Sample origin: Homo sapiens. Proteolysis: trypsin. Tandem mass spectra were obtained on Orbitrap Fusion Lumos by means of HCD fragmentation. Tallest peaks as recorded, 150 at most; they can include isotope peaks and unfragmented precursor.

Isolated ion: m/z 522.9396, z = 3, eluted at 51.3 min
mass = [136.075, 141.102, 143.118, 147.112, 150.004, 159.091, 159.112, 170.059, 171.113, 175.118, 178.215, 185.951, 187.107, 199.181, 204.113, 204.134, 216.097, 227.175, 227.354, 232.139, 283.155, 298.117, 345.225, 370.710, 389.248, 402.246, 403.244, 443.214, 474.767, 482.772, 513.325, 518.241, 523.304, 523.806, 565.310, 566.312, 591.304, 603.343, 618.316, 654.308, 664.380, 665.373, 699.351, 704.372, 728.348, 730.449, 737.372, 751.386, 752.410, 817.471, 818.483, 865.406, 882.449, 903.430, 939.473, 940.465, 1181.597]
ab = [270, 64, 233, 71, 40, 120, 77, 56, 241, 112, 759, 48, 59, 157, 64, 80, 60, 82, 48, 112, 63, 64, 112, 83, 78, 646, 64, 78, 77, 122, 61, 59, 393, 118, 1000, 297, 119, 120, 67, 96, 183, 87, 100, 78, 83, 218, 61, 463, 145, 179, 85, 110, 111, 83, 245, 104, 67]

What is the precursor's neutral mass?
Taking the proton mass 1.00728 off the m/z and then multiplying by 3 gives 1565.797 Da.

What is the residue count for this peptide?
Its length is 14 residues.

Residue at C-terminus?
That is arginine (R).

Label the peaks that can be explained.
136.075 (immonium Y); 143.118 (a2); 159.112 (int SV-CO); 171.113 (b2); 175.118 (y1); 187.107 (int SV); 216.097 (int SQ); 232.139 (y2); 283.155 (y5²⁺); 345.225 (y3); 402.246 (y4); 443.214 (b8-H2O²⁺); 518.241 (int K[+114.0429]GMS); 565.310 (y5); 566.312 (y5 isotope); 591.304 (y10²⁺); 664.380 (y6); 865.406 (y8-NH3); 882.449 (y8); 903.430 (b8); 939.473 (y9); 1181.597 (y10)

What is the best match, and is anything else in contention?
VASQK[+114.0429]GMSVYGLGR - near certain

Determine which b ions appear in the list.
b2 and b8.

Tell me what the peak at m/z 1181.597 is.
mz=1181.597; ion=y10; description=the last 10 residues (KGMSVYGLGR), charge 1+

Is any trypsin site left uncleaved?
Missed cleavages: none.

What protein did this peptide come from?
Calponin-3 (CNN3, Q15417), residues 252 to 265.